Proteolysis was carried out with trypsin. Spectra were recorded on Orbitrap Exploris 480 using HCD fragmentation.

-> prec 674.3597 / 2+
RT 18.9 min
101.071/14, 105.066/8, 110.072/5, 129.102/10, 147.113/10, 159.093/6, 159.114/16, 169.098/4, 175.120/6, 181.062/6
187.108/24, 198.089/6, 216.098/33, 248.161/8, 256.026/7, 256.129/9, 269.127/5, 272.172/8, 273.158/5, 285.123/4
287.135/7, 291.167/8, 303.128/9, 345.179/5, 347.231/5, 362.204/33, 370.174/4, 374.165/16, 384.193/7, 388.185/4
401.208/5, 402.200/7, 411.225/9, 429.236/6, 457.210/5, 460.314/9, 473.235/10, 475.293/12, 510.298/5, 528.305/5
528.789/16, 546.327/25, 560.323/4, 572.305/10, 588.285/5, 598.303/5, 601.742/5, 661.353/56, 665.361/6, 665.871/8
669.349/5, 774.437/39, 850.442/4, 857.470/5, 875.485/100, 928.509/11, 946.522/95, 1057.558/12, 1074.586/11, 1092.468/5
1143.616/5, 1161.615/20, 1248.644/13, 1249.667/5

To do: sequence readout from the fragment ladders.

Converting the precursor at m/z 674.3597 (2+) to neutral mass gives 1346.705 Da.

Start at 19.018 (water plus a proton) and follow the y series from the C-terminus:
y1 147.113: +128.095 = K
y2 248.161: +101.048 = T
y3 362.204: +114.043 = N
y4 475.293: +113.089 = L/I
y5 546.327: +71.034 = A
y6 661.353: +115.026 = D
y7 774.437: +113.084 = L/I
y8 875.485: +101.048 = T
y9 946.522: +71.037 = A
y10 1074.586: +128.064 = Q
y11 1161.615: +87.029 = S
y12 1248.644: +87.029 = S
Between the last y ion and the whole peptide (MH+): 99.07 = V

b ladder (N-terminus first), start = proton (1.007):
b2 187.108: +186.101 = possibly S + V (order not shown)
b4 402.200: +215.092 = possibly N + T, or Q + S (order not shown)
b5 473.235: +71.035 = A

So the match is VSSQATIDAINTK, and its mass works out to 1346.704 Da. The ladders do not distinguish L from I.

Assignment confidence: near certain, 99%
Marked peaks: 147.113 is y1 +K, 248.161 is y2 +T, 362.204 is y3 +N, 475.293 is y4 +I, 546.327 is y5 +A, 661.353 is y6 +D, 774.437 is y7 +I, 875.485 is y8 +T, 946.522 is y9 +A, 1074.586 is y10 +Q, 1161.615 is y11 +S, 1248.644 is y12 +S, 187.108 is b2 +VS, 402.200 is b4 +SQ, 473.235 is b5 +A, 129.102 is y1-18, 345.179 is y3-17, 857.470 is y8-18, 429.236 is y8-18^2, 928.509 is y9-18, 1057.558 is y10-17, 528.789 is y10-18^2, 572.305 is y11-18^2, 169.098 is b2-18, 256.129 is b3-18, 384.193 is b4-18, 159.114 is a2, 665.361 is precursor-18^2, 198.089 is int(SQ-18), 216.098 is int(SQ), 269.127 is int(SQA-18), 287.135 is int(SQA), 303.128 is int(SSQ), 374.165 is int(SSQA), 388.185 is int(SQAT), 101.071 is imm Q